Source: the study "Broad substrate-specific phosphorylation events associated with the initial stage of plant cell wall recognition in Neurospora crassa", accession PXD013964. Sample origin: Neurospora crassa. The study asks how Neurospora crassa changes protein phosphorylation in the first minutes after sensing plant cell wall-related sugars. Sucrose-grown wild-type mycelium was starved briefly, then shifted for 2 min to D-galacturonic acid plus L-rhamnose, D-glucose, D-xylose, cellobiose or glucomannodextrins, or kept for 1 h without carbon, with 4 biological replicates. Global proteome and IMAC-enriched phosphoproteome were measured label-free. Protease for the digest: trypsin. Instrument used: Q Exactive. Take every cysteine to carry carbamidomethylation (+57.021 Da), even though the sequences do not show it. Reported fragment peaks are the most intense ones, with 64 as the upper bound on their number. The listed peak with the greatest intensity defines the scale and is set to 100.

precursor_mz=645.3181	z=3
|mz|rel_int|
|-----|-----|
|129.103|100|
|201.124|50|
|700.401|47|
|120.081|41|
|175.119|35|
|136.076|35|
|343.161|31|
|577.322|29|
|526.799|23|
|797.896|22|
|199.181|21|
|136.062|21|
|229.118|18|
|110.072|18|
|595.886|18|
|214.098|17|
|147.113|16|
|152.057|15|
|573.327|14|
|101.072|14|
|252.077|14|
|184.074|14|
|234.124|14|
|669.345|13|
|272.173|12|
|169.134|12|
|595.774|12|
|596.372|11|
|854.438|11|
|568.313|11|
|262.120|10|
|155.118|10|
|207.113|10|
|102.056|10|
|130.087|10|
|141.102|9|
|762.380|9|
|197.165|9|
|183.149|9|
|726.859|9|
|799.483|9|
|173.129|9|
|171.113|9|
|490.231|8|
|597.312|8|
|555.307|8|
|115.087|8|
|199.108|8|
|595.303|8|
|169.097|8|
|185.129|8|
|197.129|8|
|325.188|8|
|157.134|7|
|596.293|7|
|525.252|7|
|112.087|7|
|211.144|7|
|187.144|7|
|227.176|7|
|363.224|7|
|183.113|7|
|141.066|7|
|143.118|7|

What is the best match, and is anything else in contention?
KLAADS(ph)DTPTELSPRPR 0.95; alternatively KLAADSDT(ph)PTELSPRPR 0.05
The doubt is over which residue is modified.

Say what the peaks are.
175.119 [y1+], 272.173 [y2+], 363.224 [y6++], 526.799 [y9++], 577.322 [y10++], 669.345 [y12-H3PO4++], 726.859 [y13-H3PO4++], 762.380 [y14-H3PO4++], 797.896 [y15-H3PO4++], 854.438 [y16-H3PO4++], 568.313 [b6-H3PO4+], 102.056 [imm. E], 112.087 [imm. R-NH3]

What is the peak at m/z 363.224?
Identity of m/z 363.224: y6++ - the last 6 residues (LSPRPR), charge 2+.

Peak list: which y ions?
y1, y2, y6, y9 and y10.

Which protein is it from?
Rho GTPase activator Rga (NCU07688, V5INV2), residues 170 to 186.

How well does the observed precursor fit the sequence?
Since the calculated m/z is 645.3175, the error works out to +1.0 ppm.